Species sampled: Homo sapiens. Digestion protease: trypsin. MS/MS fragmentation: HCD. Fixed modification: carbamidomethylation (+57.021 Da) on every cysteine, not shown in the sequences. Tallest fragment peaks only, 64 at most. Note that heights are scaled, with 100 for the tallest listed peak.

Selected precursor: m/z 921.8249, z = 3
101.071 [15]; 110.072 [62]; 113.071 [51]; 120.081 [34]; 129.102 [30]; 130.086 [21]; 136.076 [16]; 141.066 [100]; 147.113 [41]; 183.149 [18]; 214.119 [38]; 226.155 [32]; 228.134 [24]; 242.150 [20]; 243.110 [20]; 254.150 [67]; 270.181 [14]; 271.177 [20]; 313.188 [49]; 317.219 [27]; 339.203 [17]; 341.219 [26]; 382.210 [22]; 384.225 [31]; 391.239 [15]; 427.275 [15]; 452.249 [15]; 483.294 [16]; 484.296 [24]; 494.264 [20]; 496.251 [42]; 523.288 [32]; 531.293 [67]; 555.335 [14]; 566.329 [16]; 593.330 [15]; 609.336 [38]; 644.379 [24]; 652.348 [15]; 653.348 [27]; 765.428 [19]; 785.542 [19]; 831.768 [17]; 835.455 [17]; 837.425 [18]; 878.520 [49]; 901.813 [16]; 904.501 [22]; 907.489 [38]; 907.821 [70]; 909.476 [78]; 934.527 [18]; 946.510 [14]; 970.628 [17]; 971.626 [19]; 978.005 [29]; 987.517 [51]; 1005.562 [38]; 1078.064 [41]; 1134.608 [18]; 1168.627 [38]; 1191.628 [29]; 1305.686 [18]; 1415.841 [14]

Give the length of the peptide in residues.
25 residues in total.

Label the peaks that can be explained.
101.071 → imm(Q)
110.072 → imm(H)
113.071 → a1
120.081 → imm(F)
129.102 → y1-18
130.086 → y1-17
136.076 → imm(Y)
141.066 → b1
147.113 → y1
226.155 → a2
228.134 → internal-NL
242.150 → internal-LQ
243.110 → internal-QN
254.150 → b2
317.219 → y3
382.210 → b3
496.251 → b4
593.330 → y5
609.336 → b5
653.348 → y11^2
835.455 → y7
909.476 → y17^2
934.527 → y8
946.510 → b8
978.005 → y18^2
1005.562 → y9
1078.064 → y20^2
1134.608 → y21^2
1168.627 → y10
1191.628 → y22^2
1305.686 → y11

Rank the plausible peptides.
(+43.01)-PLQNLSLHPGSSALHYAVELFEGLK - near certain, 99%

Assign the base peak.
The peak at m/z 141.066 is assigned to b1, which represents the first residue (P), charge 1+.

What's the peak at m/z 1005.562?
m/z 1005.562 = y9; the last 9 residues (AVELFEGLK), charge 1+.

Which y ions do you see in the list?
y1, y3, y5, y7, y8, y9, y10, y11, y17, y18, y20, y21 and y22.

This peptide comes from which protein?
Branched-chain-amino-acid aminotransferase, cytosolic (BCAT1, P54687), residues 75 to 99.